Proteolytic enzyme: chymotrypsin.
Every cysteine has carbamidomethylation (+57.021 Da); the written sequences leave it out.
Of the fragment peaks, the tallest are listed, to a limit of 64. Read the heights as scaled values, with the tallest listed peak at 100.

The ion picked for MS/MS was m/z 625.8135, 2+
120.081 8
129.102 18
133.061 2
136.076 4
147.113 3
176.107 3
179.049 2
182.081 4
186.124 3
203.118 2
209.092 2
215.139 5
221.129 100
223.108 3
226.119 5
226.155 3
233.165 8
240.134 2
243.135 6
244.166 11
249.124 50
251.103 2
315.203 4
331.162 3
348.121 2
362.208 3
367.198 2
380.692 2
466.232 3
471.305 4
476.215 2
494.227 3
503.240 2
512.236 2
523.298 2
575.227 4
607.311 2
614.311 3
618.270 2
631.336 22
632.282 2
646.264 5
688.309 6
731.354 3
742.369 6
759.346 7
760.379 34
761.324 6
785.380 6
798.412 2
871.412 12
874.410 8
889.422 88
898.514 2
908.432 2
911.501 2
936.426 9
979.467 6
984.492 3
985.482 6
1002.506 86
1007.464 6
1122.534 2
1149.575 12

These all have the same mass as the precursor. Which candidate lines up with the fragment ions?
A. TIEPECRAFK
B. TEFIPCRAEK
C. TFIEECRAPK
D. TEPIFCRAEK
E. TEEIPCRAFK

Best fit: C

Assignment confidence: 0.99
Explained peaks:
- y1, 147.113
- y2, 244.166
- y3, 315.203
- y4, 471.305
- y5, 631.336
- y6, 760.379
- y6++, 380.692
- y7, 889.422
- y8, 1002.506
- y9, 1149.575
- b2, 249.124
- b3, 362.208
- b7, 936.426
- b8, 1007.464
- y1-H2O, 129.102
- y2-H2O, 226.155
- y5-NH3, 614.311
- y6-H2O, 742.369
- y7-H2O, 871.412
- y8-H2O, 984.492
- y8-NH3, 985.482
- a2, 221.129
- a7, 908.432
- a8, 979.467
- IE-CO internal, 215.139
- IE internal, 243.135
- EECR internal, 575.227
- Imm-F, 120.081